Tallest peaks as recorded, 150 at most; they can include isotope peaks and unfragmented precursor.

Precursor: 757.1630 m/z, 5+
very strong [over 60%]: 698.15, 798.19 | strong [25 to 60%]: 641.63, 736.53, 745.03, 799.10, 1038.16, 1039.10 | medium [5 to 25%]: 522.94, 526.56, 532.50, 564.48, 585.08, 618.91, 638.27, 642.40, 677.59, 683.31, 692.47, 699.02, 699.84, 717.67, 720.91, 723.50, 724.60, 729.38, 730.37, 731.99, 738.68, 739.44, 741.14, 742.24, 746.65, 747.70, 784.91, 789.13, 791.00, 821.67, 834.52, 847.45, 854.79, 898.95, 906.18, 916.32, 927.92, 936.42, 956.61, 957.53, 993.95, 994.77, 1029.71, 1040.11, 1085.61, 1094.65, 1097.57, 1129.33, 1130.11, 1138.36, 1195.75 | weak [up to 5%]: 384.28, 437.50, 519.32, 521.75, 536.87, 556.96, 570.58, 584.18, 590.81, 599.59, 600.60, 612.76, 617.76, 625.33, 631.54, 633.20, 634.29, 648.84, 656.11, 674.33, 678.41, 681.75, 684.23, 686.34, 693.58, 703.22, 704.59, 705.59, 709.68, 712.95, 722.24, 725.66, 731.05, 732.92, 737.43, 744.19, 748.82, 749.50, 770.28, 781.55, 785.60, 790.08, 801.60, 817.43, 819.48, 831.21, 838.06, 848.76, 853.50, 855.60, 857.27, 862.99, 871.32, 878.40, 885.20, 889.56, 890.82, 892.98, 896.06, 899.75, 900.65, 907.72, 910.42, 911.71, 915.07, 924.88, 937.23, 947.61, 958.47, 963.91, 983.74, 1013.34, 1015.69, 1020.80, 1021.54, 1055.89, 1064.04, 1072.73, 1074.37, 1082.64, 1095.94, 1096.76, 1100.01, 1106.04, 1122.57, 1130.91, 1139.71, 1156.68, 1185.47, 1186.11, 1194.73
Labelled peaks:
y13 2+ 798.19
y11 2+ 698.15
b16 2+ 1038.16
y10 2+ 641.63
b15 2+ 956.61
y9 2+ 585.08
b15 3+ 638.27
b16 3+ 692.47
b18 2+ 1138.36
b17 2+ 1094.65
y16 2+ or b24-H2O 3+ 993.95
y15 2+ 936.42
y14 2+ 854.79
b13 2+ or b20 3+ 834.52
b14 2+ 898.95
y5 625.33
Best candidate: C(cam)C(cam)TKPESERM(ox)PC(pam)TEDYLSLILNRLC(cam)VLHEK (55%); something unlisted (45%)

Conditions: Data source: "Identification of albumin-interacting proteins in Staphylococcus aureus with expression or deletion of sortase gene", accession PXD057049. The sample was obtained from Staphylococcus aureus. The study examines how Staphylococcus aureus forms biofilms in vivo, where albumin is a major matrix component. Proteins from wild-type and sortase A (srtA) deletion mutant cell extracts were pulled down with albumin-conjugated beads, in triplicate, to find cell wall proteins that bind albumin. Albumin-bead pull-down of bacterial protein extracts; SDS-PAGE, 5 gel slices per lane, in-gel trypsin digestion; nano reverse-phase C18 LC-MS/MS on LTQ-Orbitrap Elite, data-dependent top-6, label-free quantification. Recorded for this sample: genotype: srtA deletion; treatment: albumin bait; extract: albumin pull-down. enzyme=trypsin. Spectra were recorded on LTQ Orbitrap Elite using CID fragmentation. Low-resolution MS/MS; allow 0.5 m/z on fragment masses.